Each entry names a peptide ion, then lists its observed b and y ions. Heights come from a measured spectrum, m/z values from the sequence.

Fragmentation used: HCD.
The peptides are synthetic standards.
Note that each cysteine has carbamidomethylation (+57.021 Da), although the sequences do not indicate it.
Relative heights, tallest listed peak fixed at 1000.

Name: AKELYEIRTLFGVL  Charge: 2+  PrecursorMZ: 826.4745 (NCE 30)
    132.102[100] <y1>
    200.139[1000] <b2>
    231.170[230] <y2>
    329.182[840] <b3>
    435.260[70] <y4>
    442.266[380] <b4>
    552.806[110] <b9(2+)>
    605.329[190] <b5>
    609.348[160] <b10(2+)>
    682.882[240] <b11(2+)>
    711.393[490] <b12(2+)>
    734.372[140] <b6>
    760.927[480] <b13(2+)>
    790.956[90] <y13(2+)>
    805.493[410] <y7>
    847.456[120] <b7>
    918.577[550] <y8>
    1047.620[650] <y9>
    1104.605[80] <b9>
    1210.683[990] <y10>
    1217.689[250] <b10>
    1323.767[620] <y11>
    1364.757[140] <b11>
    1421.779[200] <b12>
    1452.810[700] <y12>

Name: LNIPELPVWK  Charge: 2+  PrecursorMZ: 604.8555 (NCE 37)
    147.113[30] <y1>
    228.134[1000] <b2>
    333.192[260] <y2>
    341.218[20] <b3>
    432.261[20] <y3>
    434.750[110] <y7(2+)>
    529.313[530] <y4>
    642.397[150] <y5>
    771.440[50] <y6>
    868.493[370] <y7>
    981.577[30] <y8>

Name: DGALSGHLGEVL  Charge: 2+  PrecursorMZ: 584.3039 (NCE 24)
    132.102[550] <y1>
    173.056[330] <b2>
    231.170[350] <y2>
    244.093[1000] <b3>
    357.177[240] <b4>
    360.213[20] <y3>
    444.209[130] <b5>
    462.761[110] <y9(2+)>
    469.222[240] <b10(2+)>
    498.280[50] <y10(2+)>
    518.757[190] <b11(2+)>
    526.790[20] <y11(2+)>
    530.318[20] <y5>
    638.289[30] <b7>
    667.377[20] <y6>
    724.399[250] <y7>
    751.373[60] <b8>
    808.395[60] <b9>
    811.431[860] <y8>
    924.515[450] <y9>
    937.437[980] <b10>
    995.552[30] <y10>
    1036.506[530] <b11>

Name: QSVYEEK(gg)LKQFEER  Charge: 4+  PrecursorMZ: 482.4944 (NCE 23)
    175.119[30] <y1>
    216.098[50] <b2>
    290.640[80] <y4(2+)>
    304.162[250] <y2>
    315.166[50] <b3>
    354.669[70] <y5(2+)>
    397.888[180] <y8(3+)>
    407.215[20] <b9(3+)>
    418.717[180] <y6(2+)>
    433.204[350] <y3>
    440.902[240] <y9(3+)>
    475.259[560] <y7(2+)>
    483.916[330] <y10(3+)>
    489.730[20] <b7(2+)>
    538.270[1000] <y11(3+)>
    541.939[20] <b12(3+)>
    571.293[220] <y12(3+)>
    580.273[310] <y4>
    596.328[400] <y8(2+)>
    600.304[130] <y13(3+)>
    607.272[40] <b5>
    610.320[40] <b9(2+)>
    660.849[460] <y9(2+)>
    708.331[190] <y5>
    725.370[310] <y10(2+)>
    806.902[330] <y11(2+)>

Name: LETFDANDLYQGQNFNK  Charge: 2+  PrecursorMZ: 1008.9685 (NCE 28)
    147.113[110] <y1>
    243.134[480] <b2>
    261.156[320] <y2>
    344.182[340] <b3>
    408.224[210] <y3>
    491.250[40] <b4>
    522.267[420] <y4>
    606.277[170] <b5>
    650.326[130] <y5>
    677.314[100] <b6>
    706.334[10] <y12(2+)>
    707.347[1000] <y6>
    763.847[10] <y13(2+)>
    791.357[70] <b7>
    835.406[650] <y7>
    837.381[90] <y14(2+)>
    887.905[120] <y15(2+)>
    906.384[200] <b8>
    952.427[10] <y16(2+)>
    998.469[1000] <y8>
    1019.468[110] <b9>
    1111.553[410] <y9>
    1182.531[60] <b10>
    1226.580[390] <y10>
    1310.590[60] <b11>
    1340.623[490] <y11>
    1411.660[330] <y12>
    1495.670[10] <b13>
    1526.687[300] <y13>
    1673.755[50] <y14>
    1774.803[20] <y15>

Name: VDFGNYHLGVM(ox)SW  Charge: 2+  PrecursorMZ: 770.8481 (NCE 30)
    205.097[610] <y1>
    215.103[500] <b2>
    292.129[1000] <y2>
    362.171[40] <b3>
    439.165[220] <y3>
    663.800[100] <y11(2+)>
    696.299[60] <b6>
    708.339[100] <y6>
    833.358[140] <b7>
    845.397[150] <y7>
    946.442[180] <b8>
    1003.463[220] <b9>
    1008.461[110] <y8>
    1102.532[280] <b10>
    1122.504[130] <y9>
    1179.525[270] <y10>
    1249.567[250] <b11>
    1326.594[170] <y11>
    1336.599[120] <b12>
    1441.620[140] <y12>

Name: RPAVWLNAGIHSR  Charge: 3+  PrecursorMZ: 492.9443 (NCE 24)
    175.119[50] <y1>
    200.109[170] <y3(2+)>
    254.161[10] <b2>
    256.651[60] <y4(2+)>
    262.151[130] <y2>
    285.161[220] <y5(2+)>
    305.677[210] <b5(2+)>
    320.680[280] <y6(2+)>
    325.198[30] <b3>
    362.219[170] <b6(2+)>
    377.701[330] <y7(2+)>
    399.210[580] <y3>
    419.240[390] <b7(2+)>
    424.267[420] <b4>
    434.243[130] <y8(2+)>
    454.759[290] <b8(2+)>
    483.269[220] <b9(2+)>
    512.294[210] <y4>
    527.283[50] <y9(2+)>
    539.811[20] <b10(2+)>
    569.315[1000] <y5>
    608.341[80] <b11(2+)>
    610.346[960] <b5>
    640.353[540] <y6>
    651.857[20] <b12(2+)>
    660.862[70] <y12(2+)>
    723.430[500] <b6>
    754.395[700] <y7>
    837.473[310] <b7>
    867.480[80] <y8>
    908.510[80] <b8>
    965.532[200] <b9>
    1078.616[70] <b10>